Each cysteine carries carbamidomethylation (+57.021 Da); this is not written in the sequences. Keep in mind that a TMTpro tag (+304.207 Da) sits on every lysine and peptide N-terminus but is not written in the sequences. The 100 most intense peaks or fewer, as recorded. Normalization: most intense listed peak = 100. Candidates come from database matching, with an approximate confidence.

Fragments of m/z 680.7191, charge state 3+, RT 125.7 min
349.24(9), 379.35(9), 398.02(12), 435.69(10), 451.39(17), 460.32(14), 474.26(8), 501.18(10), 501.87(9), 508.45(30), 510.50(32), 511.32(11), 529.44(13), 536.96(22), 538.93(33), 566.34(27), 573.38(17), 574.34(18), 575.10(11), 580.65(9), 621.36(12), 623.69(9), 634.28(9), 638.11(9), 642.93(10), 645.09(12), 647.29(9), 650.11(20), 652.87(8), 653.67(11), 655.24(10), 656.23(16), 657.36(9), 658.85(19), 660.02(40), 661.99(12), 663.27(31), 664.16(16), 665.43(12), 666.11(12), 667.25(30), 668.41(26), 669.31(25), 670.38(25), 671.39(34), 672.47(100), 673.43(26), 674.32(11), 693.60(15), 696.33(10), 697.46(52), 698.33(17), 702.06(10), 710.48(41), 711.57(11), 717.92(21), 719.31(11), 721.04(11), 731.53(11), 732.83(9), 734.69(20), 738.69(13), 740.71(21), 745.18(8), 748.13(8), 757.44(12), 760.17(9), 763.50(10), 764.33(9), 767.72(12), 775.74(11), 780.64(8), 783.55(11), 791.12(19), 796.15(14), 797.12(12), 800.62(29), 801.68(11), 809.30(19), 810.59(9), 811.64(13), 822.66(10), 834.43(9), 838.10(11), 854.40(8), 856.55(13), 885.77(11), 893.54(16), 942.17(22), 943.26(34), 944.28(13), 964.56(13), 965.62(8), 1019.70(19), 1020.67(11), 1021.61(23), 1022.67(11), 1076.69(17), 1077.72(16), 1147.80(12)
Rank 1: NFMPVAGPLVHLSTPR
Certainty: 0.99
Mass error: +2.1 ppm | From protein: Methylcrotonoyl-CoA carboxylase subunit alpha, mitochondrial (MCCC1, Q96RQ3) | Protein's organism: Homo sapiens | Measured neutral mass: 2039.135 Da | Cleavage: one end was not made by the enzyme
Identified fragments: y4+ = 460.32 | y9++ = 510.50 | y10++ = 538.93 | b2+ = 566.34 | y5+ = 573.38 | y11++ = 574.34 | b10++ = 666.11 | y13++ = 672.47 | b3+ = 697.46 | b3+ iso1 = 698.33 | y6+ = 710.48 | y6+ iso1 = 711.57 | b11++ = 734.69 | b12++ = 791.12 | y15++ = 811.64 | b5+ = 893.54 | b6+ = 964.56 | b6+ iso1 = 965.62 | y9+ = 1019.70 | y9+ iso1 = 1020.67 | b7+ = 1021.61 | b7+ iso1 = 1022.67 | y10+ = 1076.69 | y11+ = 1147.80

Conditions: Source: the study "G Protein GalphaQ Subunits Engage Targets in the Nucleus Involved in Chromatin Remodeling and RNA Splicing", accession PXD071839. organism=Homo sapiens. enzyme=trypsin. The instrument in this experiment was Orbitrap Fusion; ions were fragmented by CID. Fragment tolerance: 0.5 m/z.